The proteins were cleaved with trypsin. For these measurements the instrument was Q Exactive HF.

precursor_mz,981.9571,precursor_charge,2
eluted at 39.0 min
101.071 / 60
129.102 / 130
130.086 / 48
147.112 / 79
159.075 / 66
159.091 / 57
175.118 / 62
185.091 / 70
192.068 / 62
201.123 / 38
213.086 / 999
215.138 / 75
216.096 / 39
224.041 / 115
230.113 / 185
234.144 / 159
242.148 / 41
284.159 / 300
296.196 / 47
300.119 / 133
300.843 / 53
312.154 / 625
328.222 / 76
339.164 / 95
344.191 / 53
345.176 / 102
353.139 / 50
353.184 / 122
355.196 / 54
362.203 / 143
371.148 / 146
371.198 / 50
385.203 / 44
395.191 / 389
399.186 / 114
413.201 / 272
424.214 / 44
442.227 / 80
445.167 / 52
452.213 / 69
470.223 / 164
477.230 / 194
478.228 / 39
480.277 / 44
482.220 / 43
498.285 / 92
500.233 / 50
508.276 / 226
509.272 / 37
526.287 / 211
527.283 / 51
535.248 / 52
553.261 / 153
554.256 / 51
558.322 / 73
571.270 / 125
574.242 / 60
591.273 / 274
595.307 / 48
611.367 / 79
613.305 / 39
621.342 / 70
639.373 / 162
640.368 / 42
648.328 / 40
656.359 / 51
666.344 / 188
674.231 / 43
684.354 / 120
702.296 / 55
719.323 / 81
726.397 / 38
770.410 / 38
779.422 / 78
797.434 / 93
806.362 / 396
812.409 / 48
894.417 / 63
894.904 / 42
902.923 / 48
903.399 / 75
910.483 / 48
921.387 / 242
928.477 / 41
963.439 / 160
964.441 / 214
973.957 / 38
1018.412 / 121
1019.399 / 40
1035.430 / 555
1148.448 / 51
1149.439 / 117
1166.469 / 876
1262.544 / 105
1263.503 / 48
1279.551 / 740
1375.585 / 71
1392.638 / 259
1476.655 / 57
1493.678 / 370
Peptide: ASPDVTLLMNDSQNDQSK (prob. 99%)
Modified residues: none; Molecular formula: C79H131N23O33S; Precursor error: -0.2 ppm; Intensity explained: 71%; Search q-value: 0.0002; Observed mass: 1961.900 Da
Peaks accounted for:
m/z 101.071: imm. Q
m/z 129.102: y1-18
m/z 130.086: y1-17
m/z 147.112: y1
m/z 159.075: b2
m/z 185.091: internal-SP
m/z 201.123: internal-VT
m/z 213.086: internal-PD
m/z 215.138: internal-TL
m/z 216.096: internal-SQ
m/z 234.144: y2
m/z 300.119: internal-SPD
m/z 312.154: internal-PDV
m/z 328.222: internal-TLL
m/z 344.191: y3-18
m/z 345.176: y3-17
m/z 353.139: b4-18
m/z 362.203: y3
m/z 399.186: internal-SPDV
m/z 413.201: internal-PDVT
m/z 442.227: a5
m/z 445.167: internal-NDSQ
m/z 452.213: b5-18
m/z 470.223: b5
m/z 477.230: y4
m/z 526.287: internal-PDVTL
m/z 553.261: b6-18
m/z 571.270: b6
m/z 574.242: y5-17
m/z 591.273: y5
m/z 639.373: internal-PDVTLL
m/z 656.359: a7
m/z 666.344: b7-18
m/z 684.354: b7
m/z 702.296: y6-17
m/z 719.323: y6
m/z 779.422: b8-18
m/z 797.434: b8
m/z 806.362: y7
m/z 894.417: y16-17(2+)
m/z 902.923: y16(2+)
m/z 921.387: y8
m/z 928.477: b9
m/z 1018.412: y9-17
m/z 1035.430: y9
m/z 1148.448: y10-18
m/z 1149.439: y10-17
m/z 1166.469: y10
m/z 1279.551: y11
m/z 1392.638: y12
m/z 1476.655: y13-17
m/z 1493.678: y13